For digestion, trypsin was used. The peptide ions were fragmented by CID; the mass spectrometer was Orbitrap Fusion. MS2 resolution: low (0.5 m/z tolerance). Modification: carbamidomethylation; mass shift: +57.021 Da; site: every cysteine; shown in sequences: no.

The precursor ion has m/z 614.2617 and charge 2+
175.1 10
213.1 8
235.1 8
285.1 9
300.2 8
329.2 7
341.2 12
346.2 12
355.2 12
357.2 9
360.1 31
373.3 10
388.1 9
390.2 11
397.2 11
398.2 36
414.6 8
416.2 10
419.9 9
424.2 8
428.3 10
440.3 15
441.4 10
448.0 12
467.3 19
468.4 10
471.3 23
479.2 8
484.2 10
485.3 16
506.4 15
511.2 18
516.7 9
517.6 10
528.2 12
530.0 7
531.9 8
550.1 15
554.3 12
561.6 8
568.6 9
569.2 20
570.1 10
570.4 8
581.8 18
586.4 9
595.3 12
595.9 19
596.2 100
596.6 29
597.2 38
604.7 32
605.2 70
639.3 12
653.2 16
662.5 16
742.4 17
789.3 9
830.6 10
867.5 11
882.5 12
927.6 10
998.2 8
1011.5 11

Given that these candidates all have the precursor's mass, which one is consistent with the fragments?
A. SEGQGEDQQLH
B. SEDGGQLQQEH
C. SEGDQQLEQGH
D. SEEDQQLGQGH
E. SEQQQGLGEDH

D fits best. b and y ion matches: 4 for A, 5 for B, 7 for C, 12 for D and 4 for E.

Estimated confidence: 99%
Annotated peaks: 213.1 = y2, 341.2 = y3, 398.2 = y4, 511.2 = y5, 639.3 = y6, 882.5 = y8, 1011.5 = y9, 506.4 = y9 2+, 346.2 = b3, 329.2 = b3-NH3, 605.2 = precursor-H2O 2+